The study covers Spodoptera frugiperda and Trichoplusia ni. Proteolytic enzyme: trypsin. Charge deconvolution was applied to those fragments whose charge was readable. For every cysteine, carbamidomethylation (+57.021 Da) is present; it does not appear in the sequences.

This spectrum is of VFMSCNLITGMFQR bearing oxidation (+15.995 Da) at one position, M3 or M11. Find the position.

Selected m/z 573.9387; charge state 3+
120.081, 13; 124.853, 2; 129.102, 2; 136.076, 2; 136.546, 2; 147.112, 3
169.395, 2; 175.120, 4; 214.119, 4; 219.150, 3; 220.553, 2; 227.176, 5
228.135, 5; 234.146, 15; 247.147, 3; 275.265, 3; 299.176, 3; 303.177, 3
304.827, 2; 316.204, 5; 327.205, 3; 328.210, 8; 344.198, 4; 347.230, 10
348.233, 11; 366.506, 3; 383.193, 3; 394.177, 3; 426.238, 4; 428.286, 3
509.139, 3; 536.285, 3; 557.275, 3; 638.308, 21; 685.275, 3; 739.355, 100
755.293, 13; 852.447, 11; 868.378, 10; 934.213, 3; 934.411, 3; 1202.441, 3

The modification resides on M3; written in full, VFM(ox)SCNLITGMFQR. Judged by y5 at 638.308, y6 at 739.355 and b6 at 755.293, the fit is to M3 and not to M11.

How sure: 0.99
Peak labels:
- 175.120: y1
- 303.177: y2
- 638.308: y5
- 739.355: y6
- 852.447: y7
- 247.147: b2
- 394.177: b3
- 755.293: b6
- 868.378: b7
- 219.150: a2
- 227.176: internal LI
- 228.135: internal NL
- 120.081: F immonium